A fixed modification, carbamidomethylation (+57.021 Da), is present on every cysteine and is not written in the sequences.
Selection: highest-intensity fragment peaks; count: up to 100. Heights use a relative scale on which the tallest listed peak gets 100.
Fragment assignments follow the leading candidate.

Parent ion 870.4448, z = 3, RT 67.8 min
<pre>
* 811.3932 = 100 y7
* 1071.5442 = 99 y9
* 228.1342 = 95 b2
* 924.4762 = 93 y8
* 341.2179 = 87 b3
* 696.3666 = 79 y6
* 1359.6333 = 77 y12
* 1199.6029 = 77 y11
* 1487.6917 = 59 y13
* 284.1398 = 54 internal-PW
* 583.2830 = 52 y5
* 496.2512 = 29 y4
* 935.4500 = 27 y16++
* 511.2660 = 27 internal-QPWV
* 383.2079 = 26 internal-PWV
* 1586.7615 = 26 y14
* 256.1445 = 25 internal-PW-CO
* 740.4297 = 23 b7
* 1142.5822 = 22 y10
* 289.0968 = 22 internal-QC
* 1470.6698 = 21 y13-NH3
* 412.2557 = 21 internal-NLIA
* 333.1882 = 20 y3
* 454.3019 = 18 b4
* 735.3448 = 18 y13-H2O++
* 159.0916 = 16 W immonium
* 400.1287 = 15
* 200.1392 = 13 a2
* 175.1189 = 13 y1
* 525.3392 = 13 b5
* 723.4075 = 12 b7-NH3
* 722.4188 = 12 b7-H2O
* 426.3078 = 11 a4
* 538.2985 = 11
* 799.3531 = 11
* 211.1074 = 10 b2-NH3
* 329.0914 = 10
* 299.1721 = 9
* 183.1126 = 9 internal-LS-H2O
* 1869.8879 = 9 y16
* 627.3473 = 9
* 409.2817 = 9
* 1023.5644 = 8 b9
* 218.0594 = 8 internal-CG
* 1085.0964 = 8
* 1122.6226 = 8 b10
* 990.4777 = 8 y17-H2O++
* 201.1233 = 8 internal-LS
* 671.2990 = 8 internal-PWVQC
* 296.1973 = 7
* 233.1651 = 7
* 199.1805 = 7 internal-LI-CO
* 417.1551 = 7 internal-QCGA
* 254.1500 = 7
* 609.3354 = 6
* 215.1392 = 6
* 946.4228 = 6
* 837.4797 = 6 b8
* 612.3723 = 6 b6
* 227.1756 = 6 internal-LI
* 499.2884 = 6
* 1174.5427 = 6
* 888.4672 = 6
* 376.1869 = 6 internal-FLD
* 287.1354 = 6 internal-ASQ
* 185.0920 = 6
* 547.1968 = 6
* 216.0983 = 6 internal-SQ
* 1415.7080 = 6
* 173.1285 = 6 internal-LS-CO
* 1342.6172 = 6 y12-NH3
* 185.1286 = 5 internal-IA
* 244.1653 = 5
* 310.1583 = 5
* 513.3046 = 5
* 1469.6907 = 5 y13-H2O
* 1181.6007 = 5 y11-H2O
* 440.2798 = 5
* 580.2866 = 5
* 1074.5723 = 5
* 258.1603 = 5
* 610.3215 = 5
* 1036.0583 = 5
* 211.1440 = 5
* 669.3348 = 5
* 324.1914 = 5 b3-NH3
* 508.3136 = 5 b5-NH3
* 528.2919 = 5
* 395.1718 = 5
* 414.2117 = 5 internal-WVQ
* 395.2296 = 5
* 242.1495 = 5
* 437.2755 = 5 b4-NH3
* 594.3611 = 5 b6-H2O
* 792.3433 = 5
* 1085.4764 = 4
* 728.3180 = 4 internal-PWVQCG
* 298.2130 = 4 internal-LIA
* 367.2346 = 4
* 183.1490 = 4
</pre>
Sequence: LNLIASQPWVQCGAFLDLSYGTR
P(correct): 99%
Modifications: only the fixed ones | Chemical formula: C118H181N31O34S | Mass error: +0.7 ppm | Intensity explained: 86% | Bonds covered: 20 of 22 | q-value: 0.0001

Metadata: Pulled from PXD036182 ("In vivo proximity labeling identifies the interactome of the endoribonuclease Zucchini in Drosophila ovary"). Derived from Drosophila melanogaster. Experimental condition: material: ovary; genotype: transgenic Zucchini-TurboID; treatment: bait: Zucchini-TurboID; extract: streptavidin-enriched biotinylated peptides. Proteins were subjected to digestion with trypsin. The fragmentation method was HCD, and the measurements were made on Orbitrap Eclipse.